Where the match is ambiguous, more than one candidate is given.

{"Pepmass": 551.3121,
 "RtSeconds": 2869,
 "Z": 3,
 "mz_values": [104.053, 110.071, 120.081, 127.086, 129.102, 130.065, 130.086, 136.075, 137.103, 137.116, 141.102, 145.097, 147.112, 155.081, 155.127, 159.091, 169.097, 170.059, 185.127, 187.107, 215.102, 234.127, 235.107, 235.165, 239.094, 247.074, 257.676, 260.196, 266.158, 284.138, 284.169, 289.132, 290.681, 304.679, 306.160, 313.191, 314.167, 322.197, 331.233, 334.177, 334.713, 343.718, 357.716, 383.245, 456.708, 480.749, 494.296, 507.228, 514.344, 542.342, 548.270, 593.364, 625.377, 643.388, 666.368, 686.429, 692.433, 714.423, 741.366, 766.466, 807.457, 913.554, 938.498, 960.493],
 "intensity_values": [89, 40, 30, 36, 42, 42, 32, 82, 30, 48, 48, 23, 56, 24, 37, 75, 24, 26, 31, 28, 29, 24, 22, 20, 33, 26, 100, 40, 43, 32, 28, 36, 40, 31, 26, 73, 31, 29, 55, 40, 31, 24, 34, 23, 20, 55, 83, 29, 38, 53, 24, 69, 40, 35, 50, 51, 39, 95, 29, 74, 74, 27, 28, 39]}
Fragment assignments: 147.112 = y1+ +K, 260.196 = y2+ +L, 331.233 = y3+ +A, 494.296 = y4+ +Y, 593.364 = y5+ +V, 692.433 = y6+ +V, 807.457 = y7+ +D, 938.498 = y8+ +M, 542.342 = b4+, 643.388 = b5+ +T, 322.197 = b5++, 714.423 = b6+ +A, 357.716 = b6++, 960.493 = b8+ +MD, 480.749 = b8++, 129.102 = y1-H2O+, 130.086 = y1-NH3+, 625.377 = b5-H2O+, 313.191 = b5-H2O++, 514.344 = a4+, 686.429 = a6+, 185.127 = internal AL, 187.107 = internal DV-CO, 215.102 = internal DV, 235.107 = internal YA, 247.074 = internal MD, 314.167 = internal DVV, 334.177 = internal VYA, 104.053 = imm. M, 136.075 = imm. Y
Best candidate: (cam)-RKTVTAMDVVYALK
Estimated probability: 45%
Other candidates: RK(cam)TVTAMDVVYALK (prob. 25%)
The fragments leave the site open.

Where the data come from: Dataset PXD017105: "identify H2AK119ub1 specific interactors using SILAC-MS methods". Source organism: Homo sapiens. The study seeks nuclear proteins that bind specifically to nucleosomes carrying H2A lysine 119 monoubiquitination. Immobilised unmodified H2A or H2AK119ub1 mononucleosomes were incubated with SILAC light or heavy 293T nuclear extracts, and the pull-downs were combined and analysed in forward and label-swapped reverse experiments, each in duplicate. Recorded for this sample: strain: HEK293T; material: nuclear extract pull-down; extract: mononucleosome pull-down, in-gel digest; bait: H2AK119ub1 mononucleosome and unmodified H2A mononucleosome mixed. Proteolysis was carried out with trypsin. Which instrument and fragmentation? Q Exactive and HCD.